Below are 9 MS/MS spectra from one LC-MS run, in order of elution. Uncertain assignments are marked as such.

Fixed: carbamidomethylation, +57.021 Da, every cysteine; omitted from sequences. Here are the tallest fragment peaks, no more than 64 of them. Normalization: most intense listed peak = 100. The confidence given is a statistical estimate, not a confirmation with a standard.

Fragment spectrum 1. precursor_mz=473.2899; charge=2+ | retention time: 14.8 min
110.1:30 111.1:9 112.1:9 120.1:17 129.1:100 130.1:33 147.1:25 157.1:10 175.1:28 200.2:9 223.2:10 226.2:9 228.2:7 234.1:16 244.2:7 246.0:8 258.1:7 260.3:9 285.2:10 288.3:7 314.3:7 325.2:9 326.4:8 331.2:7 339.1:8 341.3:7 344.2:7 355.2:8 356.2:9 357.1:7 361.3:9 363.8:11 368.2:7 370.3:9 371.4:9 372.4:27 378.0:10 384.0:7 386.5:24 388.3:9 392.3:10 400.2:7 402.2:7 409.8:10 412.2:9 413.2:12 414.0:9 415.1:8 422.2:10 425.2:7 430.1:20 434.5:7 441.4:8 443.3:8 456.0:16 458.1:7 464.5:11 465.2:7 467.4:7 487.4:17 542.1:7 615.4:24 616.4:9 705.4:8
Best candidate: KATTTPAKK
Certainty: tentative
Other contenders: KATEQKIK, doubtful
More than one peptide fits the precursor and some of the fragments.
Fragment ions for the leading candidate:
y1: 147.1
y4: 443.3
b2: 200.2
b4: 402.2
y1-H2O: 129.1
y2-NH3: 258.1
p-H2O^2+: 464.5

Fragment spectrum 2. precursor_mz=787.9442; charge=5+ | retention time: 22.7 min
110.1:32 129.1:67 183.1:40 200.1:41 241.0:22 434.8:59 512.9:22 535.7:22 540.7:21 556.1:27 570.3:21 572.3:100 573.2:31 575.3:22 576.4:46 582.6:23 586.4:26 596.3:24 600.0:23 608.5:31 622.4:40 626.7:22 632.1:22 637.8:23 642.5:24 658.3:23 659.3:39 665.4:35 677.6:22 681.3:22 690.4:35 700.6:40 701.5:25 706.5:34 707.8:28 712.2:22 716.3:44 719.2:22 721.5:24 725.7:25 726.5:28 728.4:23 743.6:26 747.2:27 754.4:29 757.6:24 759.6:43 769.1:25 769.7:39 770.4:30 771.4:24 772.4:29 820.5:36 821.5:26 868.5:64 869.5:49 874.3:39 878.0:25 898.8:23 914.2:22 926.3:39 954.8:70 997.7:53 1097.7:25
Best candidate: AQEDGQDSEDGPRGGSSEELHDSPRDNSDPAKPGNER
Certainty: fairly confident
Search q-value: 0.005
Fragment ions:
y5: 572.3
y6: 700.6
y8: 868.5
y8^2+: 434.8
y15^2+: 820.5
y16^2+: 878.0
y19^3+: 712.2
y27^3+: 954.8
b2: 200.1
y7-NH3: 754.4
y13^2+ or b21^3+: 728.4
H immonium: 110.1
y5 13C: 573.2

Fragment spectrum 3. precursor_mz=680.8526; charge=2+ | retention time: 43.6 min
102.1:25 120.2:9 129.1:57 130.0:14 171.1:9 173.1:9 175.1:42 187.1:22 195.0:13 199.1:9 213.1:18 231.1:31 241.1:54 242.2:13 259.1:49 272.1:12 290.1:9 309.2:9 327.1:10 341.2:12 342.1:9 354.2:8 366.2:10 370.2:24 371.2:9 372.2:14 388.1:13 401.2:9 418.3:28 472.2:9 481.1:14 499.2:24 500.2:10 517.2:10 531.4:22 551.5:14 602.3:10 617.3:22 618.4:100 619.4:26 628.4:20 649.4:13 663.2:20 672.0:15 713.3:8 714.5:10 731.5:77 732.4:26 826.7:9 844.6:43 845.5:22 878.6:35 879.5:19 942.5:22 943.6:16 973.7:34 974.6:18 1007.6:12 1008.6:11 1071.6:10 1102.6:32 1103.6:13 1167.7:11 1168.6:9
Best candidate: EEEELISLKDR
Certainty: confident
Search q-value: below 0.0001
Fragment ions:
y1: 175.1
y2: 290.1
y3: 418.3
y4: 531.4
y5: 618.4
y6: 731.5
y6^2+: 366.2
y7: 844.6
y8: 973.7
y9: 1102.6
b2: 259.1
b3: 388.1
b4: 517.2
b9: 1071.6
b2-H2O: 241.1
b3-H2O: 370.2
b4-H2O: 499.2
a1: 102.1
a2: 231.1
a5: 602.3
p-H2O^2+: 672.0
b4-H2O 13C: 500.2
y5 13C: 619.4
y6 13C: 732.4
y7 13C: 845.5
y8 13C: 974.6
y9 13C: 1103.6

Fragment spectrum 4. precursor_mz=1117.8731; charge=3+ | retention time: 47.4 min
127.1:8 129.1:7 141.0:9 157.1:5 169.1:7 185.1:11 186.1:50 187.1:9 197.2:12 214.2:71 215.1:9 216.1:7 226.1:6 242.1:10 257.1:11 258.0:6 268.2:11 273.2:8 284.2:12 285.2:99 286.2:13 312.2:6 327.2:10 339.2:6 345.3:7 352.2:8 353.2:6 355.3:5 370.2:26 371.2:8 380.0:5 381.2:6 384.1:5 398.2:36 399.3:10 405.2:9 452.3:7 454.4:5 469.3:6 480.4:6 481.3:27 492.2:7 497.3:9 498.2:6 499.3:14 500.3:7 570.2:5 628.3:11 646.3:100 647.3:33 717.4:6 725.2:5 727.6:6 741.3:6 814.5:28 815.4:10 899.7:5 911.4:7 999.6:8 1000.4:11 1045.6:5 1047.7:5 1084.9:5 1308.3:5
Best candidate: NVALVAGDTGNATGLGEQGPTRGTDANPAPGSKEE
Certainty: fairly confident
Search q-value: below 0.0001
Fragment ions:
y3: 405.2
y4: 492.2
y6: 646.3
y7: 717.4
y8: 814.5
b2: 214.2
b3: 285.2
b4: 398.2
b5: 497.3
y6-H2O: 628.3
y9-NH3: 911.4
b3-NH3: 268.2
b4-NH3: 381.2
a2: 186.1
a3: 257.1
a4: 370.2
y10 or y20^2+: 999.6
b4 13C: 399.3
y6 13C: 647.3
y8 13C: 815.4

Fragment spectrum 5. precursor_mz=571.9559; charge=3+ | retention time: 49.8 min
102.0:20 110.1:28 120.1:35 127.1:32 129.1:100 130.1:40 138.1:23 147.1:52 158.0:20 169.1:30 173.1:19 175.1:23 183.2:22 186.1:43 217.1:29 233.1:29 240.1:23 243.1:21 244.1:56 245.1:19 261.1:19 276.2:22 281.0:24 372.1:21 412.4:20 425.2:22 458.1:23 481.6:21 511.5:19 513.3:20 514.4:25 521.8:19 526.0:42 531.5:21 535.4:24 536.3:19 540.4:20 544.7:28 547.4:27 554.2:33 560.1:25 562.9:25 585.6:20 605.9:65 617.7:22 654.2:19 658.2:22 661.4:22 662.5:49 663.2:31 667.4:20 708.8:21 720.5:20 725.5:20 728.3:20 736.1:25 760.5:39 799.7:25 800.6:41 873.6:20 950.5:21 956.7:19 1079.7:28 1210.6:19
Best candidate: GDAM[Oxidation]IMEETGKIFKK
Certainty: confident
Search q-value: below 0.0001
Fragment ions:
y1: 147.1
y2^2+: 138.1
y4: 535.4
y5: 663.2
y8: 950.5
y9: 1079.7
y9^2+: 540.4
y10: 1210.6
y10^2+: 605.9
y11^2+: 662.5
y12^2+: 736.1
b2: 173.1
b3: 244.1
b10^2+: 526.0
y1-H2O: 129.1
y9-H2O^2+: 531.5
y6 or b13^2+: 720.5
F immonium: 120.1

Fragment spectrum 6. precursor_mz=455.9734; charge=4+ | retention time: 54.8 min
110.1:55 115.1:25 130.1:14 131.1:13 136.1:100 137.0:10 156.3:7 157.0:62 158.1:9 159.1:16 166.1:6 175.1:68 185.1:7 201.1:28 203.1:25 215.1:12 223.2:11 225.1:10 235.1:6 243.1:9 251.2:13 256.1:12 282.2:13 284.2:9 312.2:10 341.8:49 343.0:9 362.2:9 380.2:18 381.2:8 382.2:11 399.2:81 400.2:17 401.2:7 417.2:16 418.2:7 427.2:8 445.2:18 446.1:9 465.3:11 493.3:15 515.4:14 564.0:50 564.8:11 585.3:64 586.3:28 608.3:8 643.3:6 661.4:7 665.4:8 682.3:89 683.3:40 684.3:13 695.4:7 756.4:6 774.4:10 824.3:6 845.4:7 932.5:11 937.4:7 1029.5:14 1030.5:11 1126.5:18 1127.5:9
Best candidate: RLERQDELSSSEESR
Certainty: leaning
Fragment ions:
y1: 175.1
b2^2+: 136.1
b3: 399.2
b9^2+: 564.0
b10^2+: 608.3
y1-H2O: 157.0
b5-H2O: 665.4
b3-NH3 or y7-H2O^2+: 382.2
b3 13C: 400.2

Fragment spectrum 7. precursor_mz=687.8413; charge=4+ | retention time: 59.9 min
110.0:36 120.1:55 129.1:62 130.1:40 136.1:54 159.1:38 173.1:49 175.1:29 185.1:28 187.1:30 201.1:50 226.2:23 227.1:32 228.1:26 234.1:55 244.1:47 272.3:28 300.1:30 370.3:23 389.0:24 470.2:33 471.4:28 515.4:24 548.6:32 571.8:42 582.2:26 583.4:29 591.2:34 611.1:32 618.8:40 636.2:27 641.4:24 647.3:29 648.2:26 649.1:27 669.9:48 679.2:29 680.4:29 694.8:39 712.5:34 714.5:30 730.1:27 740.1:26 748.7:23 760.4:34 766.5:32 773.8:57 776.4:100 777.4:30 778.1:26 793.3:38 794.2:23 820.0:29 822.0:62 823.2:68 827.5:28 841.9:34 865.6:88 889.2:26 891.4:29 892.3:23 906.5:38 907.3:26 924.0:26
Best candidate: AEEGYENLLSPSDMAHIKSDTLISK
Certainty: fairly confident
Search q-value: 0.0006
Fragment ions:
y2: 234.1
y8: 891.4
y13^2+: 730.1
y14^2+: 773.8
y15^2+: 822.0
y15^3+: 548.6
y16^2+: 865.6
b2: 201.1
b6: 679.2
b7: 793.3
b8: 906.5
y1-H2O: 129.1
a2: 173.1
H immonium: 110.0
Y immonium: 136.1
b7 13C: 794.2
b8 13C: 907.3

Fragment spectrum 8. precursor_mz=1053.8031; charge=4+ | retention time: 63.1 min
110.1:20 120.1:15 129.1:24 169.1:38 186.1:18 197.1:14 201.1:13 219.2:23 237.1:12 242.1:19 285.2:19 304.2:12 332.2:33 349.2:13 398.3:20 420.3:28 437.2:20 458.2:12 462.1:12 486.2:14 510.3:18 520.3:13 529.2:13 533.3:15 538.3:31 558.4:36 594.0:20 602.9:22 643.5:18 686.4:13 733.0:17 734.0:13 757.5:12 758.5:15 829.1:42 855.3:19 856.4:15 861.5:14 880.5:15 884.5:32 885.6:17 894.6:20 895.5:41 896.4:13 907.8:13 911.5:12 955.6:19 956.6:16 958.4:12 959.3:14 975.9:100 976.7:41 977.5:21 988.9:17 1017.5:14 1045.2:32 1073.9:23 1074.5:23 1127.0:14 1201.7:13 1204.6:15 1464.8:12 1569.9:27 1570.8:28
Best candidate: FVPREEGPYEVEVTYDGVPVPGSPFPLEAVAPTKPSKVK
Certainty: fairly confident
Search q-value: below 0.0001
Fragment ions:
y5: 558.4
y6: 686.4
y8: 884.5
y9: 955.6
y14: 1464.8
y14^2+: 733.0
y19^2+: 975.9
b6: 758.5
b9^2+: 538.3
b10: 1204.6
b10^2+: 602.9
y1-H2O: 129.1
b8-NH3: 895.5
a2: 219.2
y26^3+ or b8-H2O: 894.6
F immonium: 120.1
y8 13C: 885.6
b8-NH3 13C: 896.4

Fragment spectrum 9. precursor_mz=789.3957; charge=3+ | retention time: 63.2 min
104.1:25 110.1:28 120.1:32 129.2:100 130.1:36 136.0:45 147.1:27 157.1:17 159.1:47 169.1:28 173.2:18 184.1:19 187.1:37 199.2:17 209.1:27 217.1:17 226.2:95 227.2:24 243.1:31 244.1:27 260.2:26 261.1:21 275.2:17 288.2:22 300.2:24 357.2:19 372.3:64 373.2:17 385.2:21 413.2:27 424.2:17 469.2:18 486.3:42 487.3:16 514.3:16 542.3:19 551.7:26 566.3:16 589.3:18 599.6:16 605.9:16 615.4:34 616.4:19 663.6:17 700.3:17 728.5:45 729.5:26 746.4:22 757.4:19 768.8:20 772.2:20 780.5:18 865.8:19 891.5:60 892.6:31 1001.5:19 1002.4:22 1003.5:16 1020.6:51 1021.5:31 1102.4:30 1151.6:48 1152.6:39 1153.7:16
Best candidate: NKGITWGEDTLMEYLENPKK
Certainty: confident
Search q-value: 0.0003
Fragment ions:
y1: 147.1
y2: 275.2
y3: 372.3
y4: 486.3
y5: 615.4
y6: 728.5
y7: 891.5
y8: 1020.6
y9: 1151.6
b2: 243.1
b3: 300.2
b4: 413.2
b5: 514.3
b6: 700.3
b7: 757.4
b9: 1001.5
b10: 1102.4
b10^2+: 551.7
y1-H2O: 129.2
y4-NH3: 469.2
b2-NH3: 226.2
M immonium: 104.1
Y immonium: 136.0
W immonium: 159.1
y3 13C: 373.2
y4 13C: 487.3
y6 13C: 729.5
y7 13C: 892.6
y8 13C: 1021.5
y9 13C: 1152.6

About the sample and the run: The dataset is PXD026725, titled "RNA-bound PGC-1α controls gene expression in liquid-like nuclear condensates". Taxonomy: Mus musculus. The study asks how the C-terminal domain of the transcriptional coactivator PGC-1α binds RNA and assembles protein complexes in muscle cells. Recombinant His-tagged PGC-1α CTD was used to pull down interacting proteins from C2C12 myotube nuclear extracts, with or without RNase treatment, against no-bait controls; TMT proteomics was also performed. Proteolysis: trypsin. Fragment tolerance: 0.5 m/z.